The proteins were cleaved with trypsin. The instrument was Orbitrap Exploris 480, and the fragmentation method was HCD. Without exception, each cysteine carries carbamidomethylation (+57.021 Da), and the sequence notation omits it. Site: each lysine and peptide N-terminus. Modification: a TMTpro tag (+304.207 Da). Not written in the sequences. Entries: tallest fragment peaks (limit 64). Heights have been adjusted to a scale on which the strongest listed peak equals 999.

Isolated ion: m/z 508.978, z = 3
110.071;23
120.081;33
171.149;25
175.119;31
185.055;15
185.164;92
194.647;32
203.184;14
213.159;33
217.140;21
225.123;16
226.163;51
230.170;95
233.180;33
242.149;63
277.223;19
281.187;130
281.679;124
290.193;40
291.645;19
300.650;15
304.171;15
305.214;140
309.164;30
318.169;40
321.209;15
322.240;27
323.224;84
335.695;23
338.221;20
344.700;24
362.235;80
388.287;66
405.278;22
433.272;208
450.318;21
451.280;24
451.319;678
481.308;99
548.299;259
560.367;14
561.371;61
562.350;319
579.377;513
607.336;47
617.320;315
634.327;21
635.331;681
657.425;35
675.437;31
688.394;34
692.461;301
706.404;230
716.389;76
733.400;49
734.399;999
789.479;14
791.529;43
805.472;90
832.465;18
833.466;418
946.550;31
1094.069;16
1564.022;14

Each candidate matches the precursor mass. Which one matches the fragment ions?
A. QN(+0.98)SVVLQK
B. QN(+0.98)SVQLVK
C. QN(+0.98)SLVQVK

A, i.e. QN(+0.98)SVVLQK.

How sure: 0.99
Peak annotations: 734.40 is b4; 635.33 is b3; 451.32 is y1; 579.38 is y2; 833.47 is b5; 562.35 is y2-NH3; 617.32 is b3-H2O; 692.46 is y3; 548.30 is b2; 706.40 is a4; 433.27 is b1; 305.21 is tag ion; 281.68 is y2-NH3 2+; 185.16 is internal VL-CO; 805.47 is a5; 716.39 is b4-H2O; 242.15 is internal LQ; 561.37 is y2-H2O; 226.16 is y1 2+; 607.34 is a3; 791.53 is y4; 290.19 is y2 2+; 213.16 is internal VL; 946.55 is b6; 675.44 is y3-NH3; 405.28 is a1; 338.22 is y3-NH3 2+